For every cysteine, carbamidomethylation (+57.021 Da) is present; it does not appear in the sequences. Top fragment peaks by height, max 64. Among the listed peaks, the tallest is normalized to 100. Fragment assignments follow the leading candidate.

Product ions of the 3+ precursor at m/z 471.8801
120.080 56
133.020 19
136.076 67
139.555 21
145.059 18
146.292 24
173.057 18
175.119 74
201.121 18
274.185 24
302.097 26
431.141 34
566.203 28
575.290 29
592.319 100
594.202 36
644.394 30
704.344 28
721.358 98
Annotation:
Imm-F	120.080
Imm-Y	136.076
a2	145.059
b2	173.057
y1	175.119
y2	274.185
b3	302.097
b4	431.141
a5	566.203
y5-NH3	575.290
y5	592.319
b5	594.202
y6-NH3	704.344
y6	721.358
What it could be:
- N[Deamidated]GEEYVEGNFVR [0.98]
Chemical formula: C61H88N16O23
Matched intensity: 85%
Cleavages seen: 8 of 11
Precursor neutral mass: 1412.618 Da

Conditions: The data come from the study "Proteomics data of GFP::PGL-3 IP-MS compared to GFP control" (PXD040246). The sample material stems from Caenorhabditis elegans. Recorded for this sample: material: embryos; treatment: heat stress (26 °C); extract: GFP-Trap immunoprecipitation. The peptides come from proteins digested with trypsin. Instrument and fragmentation method: Orbitrap Exploris 480, HCD.